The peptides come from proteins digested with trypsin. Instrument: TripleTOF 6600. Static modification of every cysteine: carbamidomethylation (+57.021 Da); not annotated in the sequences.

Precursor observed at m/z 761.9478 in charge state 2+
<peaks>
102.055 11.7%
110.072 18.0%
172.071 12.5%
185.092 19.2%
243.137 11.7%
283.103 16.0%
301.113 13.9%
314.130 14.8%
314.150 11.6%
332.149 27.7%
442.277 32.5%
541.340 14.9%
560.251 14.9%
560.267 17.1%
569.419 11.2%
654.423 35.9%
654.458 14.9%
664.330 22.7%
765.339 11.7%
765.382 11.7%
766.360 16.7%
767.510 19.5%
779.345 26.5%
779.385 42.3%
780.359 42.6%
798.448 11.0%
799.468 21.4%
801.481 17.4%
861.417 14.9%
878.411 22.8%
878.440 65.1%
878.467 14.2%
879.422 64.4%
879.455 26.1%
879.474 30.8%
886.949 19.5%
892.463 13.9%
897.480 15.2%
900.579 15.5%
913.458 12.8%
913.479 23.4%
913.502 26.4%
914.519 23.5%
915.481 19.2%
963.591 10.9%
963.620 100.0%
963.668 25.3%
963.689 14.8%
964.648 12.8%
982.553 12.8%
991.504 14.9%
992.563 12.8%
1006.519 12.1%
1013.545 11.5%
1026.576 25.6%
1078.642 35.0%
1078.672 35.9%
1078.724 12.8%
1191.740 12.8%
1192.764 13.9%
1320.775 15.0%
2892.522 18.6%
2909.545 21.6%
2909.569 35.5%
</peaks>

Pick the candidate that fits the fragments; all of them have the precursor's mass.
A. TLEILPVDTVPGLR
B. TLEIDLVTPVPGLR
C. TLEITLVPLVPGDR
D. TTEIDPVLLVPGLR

TTEIDPVLLVPGLR, candidate D.

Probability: 0.99
Peaks accounted for: 442.277 [y4], 541.340 [y5], 654.423 [y6], 767.510 [y7], 963.620 [y9], 1078.672 [y10], 1191.740 [y11], 1320.775 [y12], 332.149 [b3], 560.251 [b5], 982.553 [b9], 185.092 [b2-H2O], 314.130 [b3-H2O], 102.055 [Imm-E]